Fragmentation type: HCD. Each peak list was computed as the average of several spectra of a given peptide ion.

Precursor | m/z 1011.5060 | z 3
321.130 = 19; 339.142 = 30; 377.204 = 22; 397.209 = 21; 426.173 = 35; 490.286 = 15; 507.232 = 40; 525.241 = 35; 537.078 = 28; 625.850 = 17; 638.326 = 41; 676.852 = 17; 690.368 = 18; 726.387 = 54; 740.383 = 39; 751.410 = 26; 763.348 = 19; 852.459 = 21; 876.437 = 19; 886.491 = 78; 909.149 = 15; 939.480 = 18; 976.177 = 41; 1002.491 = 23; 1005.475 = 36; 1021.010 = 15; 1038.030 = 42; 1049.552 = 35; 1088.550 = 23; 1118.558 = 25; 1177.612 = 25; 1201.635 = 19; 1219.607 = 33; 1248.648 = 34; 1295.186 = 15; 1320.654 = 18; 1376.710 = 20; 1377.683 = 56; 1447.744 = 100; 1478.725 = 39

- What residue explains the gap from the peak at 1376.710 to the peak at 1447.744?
  They sit 71.034 apart, and that matches alanine (A) (residue mass 71.037).

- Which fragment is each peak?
  321.130 = b3-H2O; 339.142 = b3; 377.204 = y3; 397.209 = PVAE internal; 426.173 = b4; 490.286 = y4; 507.232 = b5-H2O; 525.241 = b5; 638.326 = b6; 690.368 = y6; 751.410 = b7; 852.459 = b8; 886.491 = y8; 1049.552 = y9; 1177.612 = y10; 1248.648 = y11; 1376.710 = y12; 1447.744 = y13

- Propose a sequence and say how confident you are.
  NSHSVIITPGY[Acetyl]GM[Oxidation]AVAQAQYPVAEITEK, probability 99%